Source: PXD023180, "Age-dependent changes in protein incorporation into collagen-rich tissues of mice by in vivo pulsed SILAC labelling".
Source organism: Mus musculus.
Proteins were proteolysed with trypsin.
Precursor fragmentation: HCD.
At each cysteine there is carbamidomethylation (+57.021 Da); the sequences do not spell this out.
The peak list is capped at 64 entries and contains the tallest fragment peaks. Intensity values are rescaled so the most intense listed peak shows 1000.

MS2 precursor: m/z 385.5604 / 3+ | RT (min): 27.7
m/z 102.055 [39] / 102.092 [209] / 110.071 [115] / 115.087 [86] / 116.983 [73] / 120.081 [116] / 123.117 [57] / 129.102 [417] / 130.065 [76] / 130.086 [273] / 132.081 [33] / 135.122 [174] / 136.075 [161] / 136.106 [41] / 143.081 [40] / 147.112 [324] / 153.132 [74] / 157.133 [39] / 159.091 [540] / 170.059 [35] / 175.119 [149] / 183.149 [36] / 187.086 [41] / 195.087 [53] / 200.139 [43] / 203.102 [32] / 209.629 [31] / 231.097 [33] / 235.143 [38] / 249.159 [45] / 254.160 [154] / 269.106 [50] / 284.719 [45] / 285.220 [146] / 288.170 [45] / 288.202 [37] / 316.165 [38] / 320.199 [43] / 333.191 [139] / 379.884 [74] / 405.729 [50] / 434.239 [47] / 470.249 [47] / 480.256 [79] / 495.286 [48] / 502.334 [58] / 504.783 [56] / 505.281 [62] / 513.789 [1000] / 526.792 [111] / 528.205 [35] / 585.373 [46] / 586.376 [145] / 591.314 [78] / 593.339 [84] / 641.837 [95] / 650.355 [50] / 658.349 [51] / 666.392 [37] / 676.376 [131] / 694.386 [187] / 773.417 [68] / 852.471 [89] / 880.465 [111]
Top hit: PRPELTWKK
Assignment confidence: 85%
Competing matches: KPRPELTWK (confidence 5%)
Another sequence also explains some of the peaks.
Modified residues: none; Molecular formula: C54H87N15O13; Monoisotopic mass: 1153.6608 Da; Bond coverage: 6 of 8; Precursor neutral mass: 1153.659 Da
Peak identities for the leading candidate:
- y1, 147.112
- b2, 254.160
- b4, 480.256
- b5, 593.339
- b6, 694.386
- b7, 880.465
- b8^2, 504.783
- y1-H2O, 129.102
- y1-NH3, 130.086
- b5-H2O^2, 288.170
- b6-H2O, 676.376
- a6, 666.392
- a7, 852.471
- precursor-NH3^3, 379.884
- immonium E, 102.055
- immonium W, 159.091
- b8^2 M+1, 505.281